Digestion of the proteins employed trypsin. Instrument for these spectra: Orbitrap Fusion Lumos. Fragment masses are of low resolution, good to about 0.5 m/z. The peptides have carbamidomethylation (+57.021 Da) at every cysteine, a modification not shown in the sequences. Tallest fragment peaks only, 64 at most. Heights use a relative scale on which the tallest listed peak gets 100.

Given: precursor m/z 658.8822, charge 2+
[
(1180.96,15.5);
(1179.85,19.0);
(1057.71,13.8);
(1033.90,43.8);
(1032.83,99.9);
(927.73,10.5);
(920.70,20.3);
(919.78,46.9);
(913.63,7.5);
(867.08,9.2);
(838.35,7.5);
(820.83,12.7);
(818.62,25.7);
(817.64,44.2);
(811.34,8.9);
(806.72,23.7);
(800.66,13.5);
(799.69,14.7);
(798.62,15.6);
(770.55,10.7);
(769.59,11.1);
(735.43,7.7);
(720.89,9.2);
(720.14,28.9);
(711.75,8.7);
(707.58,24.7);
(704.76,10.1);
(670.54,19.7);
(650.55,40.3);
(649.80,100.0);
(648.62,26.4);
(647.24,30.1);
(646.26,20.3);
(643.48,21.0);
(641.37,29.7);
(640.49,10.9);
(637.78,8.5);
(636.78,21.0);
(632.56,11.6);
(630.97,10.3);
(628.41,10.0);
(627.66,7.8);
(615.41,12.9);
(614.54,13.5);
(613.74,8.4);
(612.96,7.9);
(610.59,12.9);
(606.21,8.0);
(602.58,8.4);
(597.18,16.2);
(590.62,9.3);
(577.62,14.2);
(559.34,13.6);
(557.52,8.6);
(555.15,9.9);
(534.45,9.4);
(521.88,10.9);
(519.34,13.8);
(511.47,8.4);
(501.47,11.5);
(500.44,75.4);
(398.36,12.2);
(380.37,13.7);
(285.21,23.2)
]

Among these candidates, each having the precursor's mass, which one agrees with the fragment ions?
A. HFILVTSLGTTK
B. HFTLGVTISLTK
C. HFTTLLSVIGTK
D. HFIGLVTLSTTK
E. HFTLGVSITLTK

A, HFILVTSLGTTK. Ion types: b and y; matched: 14 for A, 5 for B, 5 for C, 7 for D and 5 for E.

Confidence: firm
Annotation:
y5	519.34
y7	707.58
y8	806.72
y9	919.78
y10	1032.83
y11	1179.85
y11++	590.62
b2	285.21
b3	398.36
b4	511.47
b5	610.59
b7	798.62
b3-H2O	380.37
parent-H2O++	649.80
y9 isotope	920.70
y10 isotope	1033.90
y11 isotope	1180.96